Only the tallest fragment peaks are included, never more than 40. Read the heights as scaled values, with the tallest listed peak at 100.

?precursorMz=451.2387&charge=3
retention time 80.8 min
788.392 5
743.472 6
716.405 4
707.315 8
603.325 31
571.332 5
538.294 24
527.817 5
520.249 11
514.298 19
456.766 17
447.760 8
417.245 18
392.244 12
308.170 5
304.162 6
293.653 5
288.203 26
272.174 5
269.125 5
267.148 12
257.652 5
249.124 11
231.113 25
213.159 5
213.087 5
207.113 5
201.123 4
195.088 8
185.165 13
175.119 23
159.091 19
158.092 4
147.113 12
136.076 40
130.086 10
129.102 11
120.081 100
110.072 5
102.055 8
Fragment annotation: y1 +R (175.119), y2 +L (288.203), y3 +E (417.245), y4 +P (514.298), y4²⁺ (257.652), y6²⁺ +RL (392.244), y7²⁺ +E (456.766), y8²⁺ +Y (538.294), y1-NH3 (158.092), y7-H2O²⁺ (447.760), b5-H2O (707.315), a1 (102.055), a2 (249.124), imm. F (120.081), imm. Y (136.076)
Peptide matches:
  EFYERLPELR | 99%
Elemental formula: C62H94N16O18
Error: +0.8 ppm
Share of listed intensity explained: 59%
Protein's organism: Mus musculus
Residues the ladder does not order: E1-F2, R5-L6

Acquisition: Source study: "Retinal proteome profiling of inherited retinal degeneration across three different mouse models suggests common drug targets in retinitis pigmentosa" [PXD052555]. Origin (species): Mus musculus. Conditions of this sample: material: retina; genotype: wild type; health: healthy; time: postnatal day 38; setting: dark rearing to postnatal day 28, then cyclic light rearing for 9 days; sex: female. Protein digestion was performed with trypsin. MS/MS on Q Exactive, fragmentation by HCD.